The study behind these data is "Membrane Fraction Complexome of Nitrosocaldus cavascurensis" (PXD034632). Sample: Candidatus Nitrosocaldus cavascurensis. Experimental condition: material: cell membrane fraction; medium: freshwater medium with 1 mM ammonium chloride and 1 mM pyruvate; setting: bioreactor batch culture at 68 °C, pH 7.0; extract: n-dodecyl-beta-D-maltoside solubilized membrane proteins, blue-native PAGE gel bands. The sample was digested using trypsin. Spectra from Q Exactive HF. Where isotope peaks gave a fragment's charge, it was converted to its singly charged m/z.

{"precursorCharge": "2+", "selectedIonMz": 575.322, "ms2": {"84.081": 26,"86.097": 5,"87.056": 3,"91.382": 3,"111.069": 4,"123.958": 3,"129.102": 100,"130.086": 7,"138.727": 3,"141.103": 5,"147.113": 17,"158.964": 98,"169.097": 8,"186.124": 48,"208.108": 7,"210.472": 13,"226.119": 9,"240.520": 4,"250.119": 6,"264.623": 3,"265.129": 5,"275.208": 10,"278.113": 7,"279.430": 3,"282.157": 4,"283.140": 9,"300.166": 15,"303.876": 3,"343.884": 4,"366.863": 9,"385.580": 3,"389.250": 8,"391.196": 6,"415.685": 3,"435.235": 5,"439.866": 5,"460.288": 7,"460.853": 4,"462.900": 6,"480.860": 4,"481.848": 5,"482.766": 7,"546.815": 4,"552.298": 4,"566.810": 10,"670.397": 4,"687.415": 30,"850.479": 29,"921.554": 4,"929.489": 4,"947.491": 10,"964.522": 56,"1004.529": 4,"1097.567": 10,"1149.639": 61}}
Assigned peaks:
| m/z | ion |
|---|---|
| 147.113 | y1 +K |
| 275.208 | y2 +K |
| 389.250 | y3 +N |
| 460.288 | y4 +A |
| 687.415 | y6 +LN |
| 850.479 | y7 +Y |
| 964.522 | y8 +N |
| 482.766 | y8^2 |
| 546.815 | y9^2 +K |
| 186.124 | b2 +GK |
| 300.166 | b3 +N |
| 129.102 | y1-H2O |
| 130.086 | y1-NH3 |
| 947.491 | y8-NH3 |
| 169.097 | b2-NH3 |
| 282.157 | b3-H2O |
| 283.140 | b3-NH3 |
| 566.810 | precursor-NH3^2 |
| 1149.639 | precursor |
| 391.196 | internal NYL |
| 84.081 | imm(K-NH3) |
| 86.097 | imm(L/I) |
| 87.056 | imm(N) |
Ranked matches:
1) GKNYLNANKK: 99%
Modifications: none
Chemical formula: C50H84N16O15
Monoisotopic mass: 1148.6302 Da
Explained intensity: 65%
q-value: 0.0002
Protein match: TPR repeat protein (NCAV_0407, A0A2K5APM4)
Organism: Candidatus Nitrosocaldus
Precursor neutral mass: 1148.629 Da
Order not shown by the fragments: L5-N6